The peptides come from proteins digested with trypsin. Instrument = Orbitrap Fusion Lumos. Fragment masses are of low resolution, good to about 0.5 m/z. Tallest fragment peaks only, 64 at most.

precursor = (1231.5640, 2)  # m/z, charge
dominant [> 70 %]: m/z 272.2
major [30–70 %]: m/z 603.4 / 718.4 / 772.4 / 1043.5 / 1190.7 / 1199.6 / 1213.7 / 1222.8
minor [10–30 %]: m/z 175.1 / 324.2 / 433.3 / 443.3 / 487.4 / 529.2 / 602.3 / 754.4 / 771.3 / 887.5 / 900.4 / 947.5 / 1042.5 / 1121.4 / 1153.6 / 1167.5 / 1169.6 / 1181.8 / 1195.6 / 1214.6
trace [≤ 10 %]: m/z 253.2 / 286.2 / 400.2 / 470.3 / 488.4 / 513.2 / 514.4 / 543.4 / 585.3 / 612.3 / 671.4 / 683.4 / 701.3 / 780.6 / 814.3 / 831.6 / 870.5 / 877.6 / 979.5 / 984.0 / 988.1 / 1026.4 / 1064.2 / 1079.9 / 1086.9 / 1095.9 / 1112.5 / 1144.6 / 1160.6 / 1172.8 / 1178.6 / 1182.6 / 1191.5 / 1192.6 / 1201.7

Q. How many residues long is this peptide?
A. Residue count: 22.

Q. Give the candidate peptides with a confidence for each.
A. RENELEEAVM(ox)SDRDTGAAAEPR (prob. 0.99)

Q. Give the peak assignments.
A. y1 175.1; y2 272.2; b2 286.2; b3 400.2; b4 529.2; y5 543.4; y7 671.4; y8-H2O or b6-NH3 754.4; b6 771.3; y8 772.4; y9 887.5; b7 900.4; y10-NH3 1026.4; a9 1042.5; y10 1043.5; b21^2 or y21-H2O^2 1144.6; y21^2 1153.6; b10-H2O 1199.6; prec-H2O^2 1222.8

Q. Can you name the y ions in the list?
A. y1, y2, y5, y7, y8, y9, y10 and y21.